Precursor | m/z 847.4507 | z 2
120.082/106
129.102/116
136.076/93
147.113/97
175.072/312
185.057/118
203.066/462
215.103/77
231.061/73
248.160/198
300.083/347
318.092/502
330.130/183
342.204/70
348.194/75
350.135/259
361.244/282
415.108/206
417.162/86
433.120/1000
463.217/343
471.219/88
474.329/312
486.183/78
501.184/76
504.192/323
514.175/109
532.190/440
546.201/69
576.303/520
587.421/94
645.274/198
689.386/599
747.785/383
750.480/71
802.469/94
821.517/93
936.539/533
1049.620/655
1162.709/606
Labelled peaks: [(147.113, "y1"), (248.160, "y2"), (361.244, "y3"), (474.329, "y4"), (750.480, "y6"), (821.517, "y7"), (936.539, "y8"), (1049.620, "y9"), (1162.709, "y10"), (203.066, "b2"), (318.092, "b3"), (433.120, "b4"), (532.190, "b5"), (645.274, "b6"), (129.102, "y1-18"), (185.057, "b2-18"), (300.083, "b3-18"), (415.108, "b4-18"), (514.175, "b5-18"), (175.072, "a2"), (504.192, "a5"), (215.103, "int(DV)"), (231.061, "int(DD)"), (330.130, "int(DDV)"), (342.204, "int(LID)"), (348.194, "int(AYL)"), (350.135, "int(DAY)"), (417.162, "int(SDDV)"), (463.217, "int(IDAY)"), (136.076, "immonium Y")]
Putative IDs:
#1 DSDDVLIDAYLLLTK (prob. 99%)
Modifications: none
Calculated mass: 1692.8822 Da
Backbone bonds with an ion: 12 of 14
Protein: Mitogen-activated protein kinase kinase kinase 4 (MAP3K4, Q9Y6R4)
Residues: 891-905
Neutral mass: 1692.887 Da

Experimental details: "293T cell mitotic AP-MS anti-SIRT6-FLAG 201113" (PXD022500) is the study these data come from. The specimen is from Homo sapiens. Conditions of this sample: strain: HEK293T; material: cells; treatment: paclitaxel (mitotic arrest); time: mitosis; medium: DMEM with 10% fetal bovine serum; extract: anti-FLAG immunoprecipitation, in-gel digest. The digestion used trypsin. Acquired on Q Exactive HF with HCD.